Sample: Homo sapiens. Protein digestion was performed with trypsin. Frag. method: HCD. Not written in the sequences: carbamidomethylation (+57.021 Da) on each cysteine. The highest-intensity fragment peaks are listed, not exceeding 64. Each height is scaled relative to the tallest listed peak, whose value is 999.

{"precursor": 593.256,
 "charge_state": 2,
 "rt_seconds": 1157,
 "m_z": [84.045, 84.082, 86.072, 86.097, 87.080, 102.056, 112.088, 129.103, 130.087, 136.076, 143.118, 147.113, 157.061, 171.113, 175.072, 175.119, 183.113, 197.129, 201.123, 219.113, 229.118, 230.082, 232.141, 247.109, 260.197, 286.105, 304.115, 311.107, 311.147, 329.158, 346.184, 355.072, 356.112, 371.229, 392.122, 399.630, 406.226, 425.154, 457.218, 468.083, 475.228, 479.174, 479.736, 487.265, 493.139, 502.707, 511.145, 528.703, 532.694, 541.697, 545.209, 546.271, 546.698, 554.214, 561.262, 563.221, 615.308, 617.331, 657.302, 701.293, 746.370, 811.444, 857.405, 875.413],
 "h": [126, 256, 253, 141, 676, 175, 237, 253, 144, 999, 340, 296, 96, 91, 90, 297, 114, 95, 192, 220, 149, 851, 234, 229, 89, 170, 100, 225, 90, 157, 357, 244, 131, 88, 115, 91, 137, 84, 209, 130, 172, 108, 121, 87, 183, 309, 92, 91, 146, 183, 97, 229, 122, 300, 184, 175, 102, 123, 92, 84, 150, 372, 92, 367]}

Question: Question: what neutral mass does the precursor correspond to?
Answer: Using (m/z − 1.00728) × 2, the mass is 1184.497 Da.

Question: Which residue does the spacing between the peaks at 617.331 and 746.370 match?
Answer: The step is 129.039; glutamate (E) has residue mass 129.043 and matches it.

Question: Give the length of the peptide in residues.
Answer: Residues: 9.

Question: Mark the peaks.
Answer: [(147.113, "y1 +K"), (260.197, "y2 +L"), (617.331, "y5 +NDQ"), (746.370, "y6 +E"), (875.413, "y7 +E"), (311.107, "b2 +YM(ox)"), (129.103, "y1-18"), (130.087, "y1-17"), (371.229, "y3-17"), (857.405, "y7-18"), (247.109, "b2-64"), (561.262, "precursor-64^2+"), (84.045, "immonium E-18"), (84.082, "immonium K-17"), (86.097, "immonium L/I"), (102.056, "immonium E"), (136.076, "immonium Y")]

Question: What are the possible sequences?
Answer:
#1 YM(ox)EENDQLK (99%)

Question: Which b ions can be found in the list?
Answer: b2.